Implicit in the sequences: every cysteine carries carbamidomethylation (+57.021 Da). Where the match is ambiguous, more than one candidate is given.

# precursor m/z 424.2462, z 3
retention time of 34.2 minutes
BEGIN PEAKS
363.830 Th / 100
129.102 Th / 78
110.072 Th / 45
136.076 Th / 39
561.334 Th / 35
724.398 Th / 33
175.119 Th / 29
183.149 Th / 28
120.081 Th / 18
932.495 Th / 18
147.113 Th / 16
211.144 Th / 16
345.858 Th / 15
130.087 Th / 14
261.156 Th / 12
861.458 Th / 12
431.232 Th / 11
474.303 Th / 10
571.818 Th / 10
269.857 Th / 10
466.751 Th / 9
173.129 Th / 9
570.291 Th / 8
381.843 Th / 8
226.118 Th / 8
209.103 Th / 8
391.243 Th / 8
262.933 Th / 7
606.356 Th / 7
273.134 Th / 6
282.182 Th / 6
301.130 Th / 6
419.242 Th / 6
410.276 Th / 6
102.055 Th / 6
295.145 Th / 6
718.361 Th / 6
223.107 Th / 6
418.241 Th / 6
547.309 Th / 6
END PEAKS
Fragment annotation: y1 +R at 175.119 | y4 +SLV at 474.303 | y5 +S at 561.334 | y6 +Y at 724.398 | y7 +H at 861.458 | y7++ at 431.232 | y8 +A at 932.495 | y8++ at 466.751 | y10++ +PL at 571.818 | b4 at 410.276 | precursor-H2O+++ at 418.241 | int PLA at 282.182 | int PLAH at 419.242 | imm(H) at 110.072 | imm(Y) at 136.076
ID: KPLAHYSSLVR
Conf.: 99%
Theoretical neutral mass: 1269.7194 Da | Intensity explained: 40% | Backbone bonds with an ion: 7 of 10 | From protein: Next to BRCA1 gene 1 protein (NBR1, Q14596) | Neutral mass: 1269.717 Da

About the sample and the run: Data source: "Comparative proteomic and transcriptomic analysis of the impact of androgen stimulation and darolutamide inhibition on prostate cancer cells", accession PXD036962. Origin (species): Homo sapiens. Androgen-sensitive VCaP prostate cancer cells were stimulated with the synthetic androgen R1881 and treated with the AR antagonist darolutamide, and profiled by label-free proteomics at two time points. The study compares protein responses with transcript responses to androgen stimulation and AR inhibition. Recorded for this sample: strain: VCaP; material: prostate cancer cell line. Protease used: trypsin. Measured on Q Exactive Plus (HCD).